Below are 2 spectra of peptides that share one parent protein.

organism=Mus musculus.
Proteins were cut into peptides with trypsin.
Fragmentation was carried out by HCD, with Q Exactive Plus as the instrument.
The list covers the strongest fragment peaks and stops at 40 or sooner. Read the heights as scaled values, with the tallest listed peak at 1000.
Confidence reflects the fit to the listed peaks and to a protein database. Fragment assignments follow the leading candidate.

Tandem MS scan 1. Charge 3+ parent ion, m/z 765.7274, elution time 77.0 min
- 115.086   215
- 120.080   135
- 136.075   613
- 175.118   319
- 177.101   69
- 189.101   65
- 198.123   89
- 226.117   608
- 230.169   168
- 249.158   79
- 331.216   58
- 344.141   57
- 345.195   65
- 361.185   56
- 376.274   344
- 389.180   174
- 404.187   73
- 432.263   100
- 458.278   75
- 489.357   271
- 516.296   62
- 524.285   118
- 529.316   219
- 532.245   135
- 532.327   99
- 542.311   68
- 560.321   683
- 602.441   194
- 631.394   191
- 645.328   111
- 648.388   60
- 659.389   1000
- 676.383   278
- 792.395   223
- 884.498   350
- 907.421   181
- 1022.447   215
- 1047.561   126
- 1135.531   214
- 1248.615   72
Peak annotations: immonium F (120.080), immonium Y (136.075), y1 (175.118), int PQ-CO (198.123), int PQ (226.117), intact tag (230.169), b1 (331.216), int LDD (344.141), int PQY (389.180), y3 (404.187), b2 (432.263), y4 (532.245), a3 (532.327), b3-H2O (542.311), b3 (560.321), a4 (631.394), y5 (645.328), b4 (659.389), y6 (792.395), b6 (884.498), y7 (907.421), y8 (1022.447), b7 (1047.561), y9 (1135.531), y10 (1248.615)
Peptide: (tmt)-TTQVPQYILDDFIQNDR
Probability correct: 0.99

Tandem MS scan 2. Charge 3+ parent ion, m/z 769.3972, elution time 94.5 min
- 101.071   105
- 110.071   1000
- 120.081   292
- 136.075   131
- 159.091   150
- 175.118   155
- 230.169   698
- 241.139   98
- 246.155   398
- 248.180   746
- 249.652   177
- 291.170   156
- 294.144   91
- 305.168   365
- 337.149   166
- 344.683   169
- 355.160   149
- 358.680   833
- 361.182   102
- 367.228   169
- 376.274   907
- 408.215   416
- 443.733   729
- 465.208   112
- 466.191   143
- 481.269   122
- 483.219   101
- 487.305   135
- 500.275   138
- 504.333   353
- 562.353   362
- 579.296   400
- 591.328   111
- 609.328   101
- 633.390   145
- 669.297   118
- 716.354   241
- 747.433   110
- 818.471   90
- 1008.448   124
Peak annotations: immonium Q (101.071), immonium H (110.071), immonium F (120.081), immonium W (159.091), y1 (175.118), intact tag (230.169), y2 (246.155), b4^2+ (358.680), y3 (361.182), b5^2+ (408.215), b6^2+ (443.733), b7^2+ (500.275), b3 (579.296), b9-H2O^2+ (591.328), b4 (716.354), y8 (1008.448)
Peptide: (tmt)-FSDHVALLSVFQAWDDAR
Probability correct: 0.99

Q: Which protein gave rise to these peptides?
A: ATP-dependent RNA helicase A (Dhx9, O70133).

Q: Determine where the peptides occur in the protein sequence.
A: TTQVPQYILDDFIQNDR (420-436), FSDHVALLSVFQAWDDAR (914-931).

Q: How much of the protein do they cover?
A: 35 of its 1380 residues (3%).